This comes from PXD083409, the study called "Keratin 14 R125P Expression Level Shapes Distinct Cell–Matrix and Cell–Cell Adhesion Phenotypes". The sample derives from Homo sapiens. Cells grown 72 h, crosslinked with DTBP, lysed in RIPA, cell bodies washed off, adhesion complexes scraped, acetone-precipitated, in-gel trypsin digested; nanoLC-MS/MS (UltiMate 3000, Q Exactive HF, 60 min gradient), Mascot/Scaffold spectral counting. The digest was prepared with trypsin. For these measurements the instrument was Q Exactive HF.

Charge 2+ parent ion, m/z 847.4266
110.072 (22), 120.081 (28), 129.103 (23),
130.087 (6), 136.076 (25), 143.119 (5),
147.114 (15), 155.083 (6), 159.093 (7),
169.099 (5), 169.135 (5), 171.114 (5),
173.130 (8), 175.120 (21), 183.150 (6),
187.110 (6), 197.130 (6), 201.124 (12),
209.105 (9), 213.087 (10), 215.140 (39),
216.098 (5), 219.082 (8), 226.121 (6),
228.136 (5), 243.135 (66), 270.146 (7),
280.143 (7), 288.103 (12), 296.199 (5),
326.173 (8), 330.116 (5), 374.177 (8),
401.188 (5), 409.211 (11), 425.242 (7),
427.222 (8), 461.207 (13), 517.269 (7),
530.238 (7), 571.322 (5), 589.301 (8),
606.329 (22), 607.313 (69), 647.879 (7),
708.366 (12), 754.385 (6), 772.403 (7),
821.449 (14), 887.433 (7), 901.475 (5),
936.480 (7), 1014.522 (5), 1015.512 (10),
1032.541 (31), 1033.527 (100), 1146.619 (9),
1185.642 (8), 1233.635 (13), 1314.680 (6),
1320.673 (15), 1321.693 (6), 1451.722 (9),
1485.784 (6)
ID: LEMSSLPDLTPTFN[+0.9840]K (0.98)
Mods: deamidation on N14 | Precursor mass error: +6.3 ppm | Backbone bonds with an ion: 11 of 14 | Protein: Laminin subunit beta-3 (LAMB3, Q13751) | Neutral mass: 1692.839 Da | Order taken from the database: L1-E2, P11-T12, F13-N14
Fragment assignments:
120.08  immonium F
129.10  y1-H2O
130.09  y1-NH3
147.11  y1
173.13  int. SL-CO
201.12  int. SL
213.09  int. PD
215.14  a2
219.08  int. MS
243.14  b2
326.17  int. LPD
374.18  b3
409.21  y3
427.22  int. PDLT
461.21  b4
517.27  y9^2
530.24  b5-H2O
589.30  y5-H2O
607.31  y5
708.37  y6
821.45  y7
936.48  y8
1015.51  y9-H2O
1033.53  y9
1146.62  y10
1233.64  y11
1320.67  y12
1451.72  y13